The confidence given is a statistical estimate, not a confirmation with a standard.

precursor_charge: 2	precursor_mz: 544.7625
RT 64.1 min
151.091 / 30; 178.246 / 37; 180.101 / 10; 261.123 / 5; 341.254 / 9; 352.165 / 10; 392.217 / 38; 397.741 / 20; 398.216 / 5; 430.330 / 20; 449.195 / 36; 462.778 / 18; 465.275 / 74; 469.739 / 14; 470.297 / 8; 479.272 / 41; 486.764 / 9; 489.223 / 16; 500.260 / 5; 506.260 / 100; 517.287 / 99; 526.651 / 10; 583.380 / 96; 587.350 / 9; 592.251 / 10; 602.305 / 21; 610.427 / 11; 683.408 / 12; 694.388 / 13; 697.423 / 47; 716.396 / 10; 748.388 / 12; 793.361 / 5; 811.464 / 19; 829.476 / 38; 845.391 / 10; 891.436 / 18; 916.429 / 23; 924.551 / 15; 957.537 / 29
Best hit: ATANEIHFW
Match confidence: 0.90
PTMs: none; Matched intensity: 8%; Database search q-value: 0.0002; Protein match: Activating molecule in BECN1-regulated autophagy protein 1 (AMBRA1, Q9C0C7); Location: 155-163; Observed mass: 1087.510 Da; Residues the ladder does not order: A1-T2, N4-E5, F8-W9
Peak annotations:
916.43  y7
602.31  y4
489.22  y3
352.17  y2
845.39  y6
Likely co-fragmented peptide: KVIEINPYL (2+), giving b3 341.25, y3 392.22, b4 470.30, y4 506.26, b5 583.38, b6 697.42, y6 748.39, b8 957.54

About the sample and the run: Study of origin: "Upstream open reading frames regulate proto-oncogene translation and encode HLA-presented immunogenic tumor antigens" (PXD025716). Organism of origin: Homo sapiens. Sample conditions: material: CD34-enriched hematopoietic progenitor cells from mobilized blood; clinical group: benign (no hematological malignancy); extract: HLA class I peptides (W6/32 immunoaffinity); method: nano-LC-MS/MS, Orbitrap Fusion Lumos, CID, positive. Note that the peptides were measured with no protease digestion. Dissociation method: CID.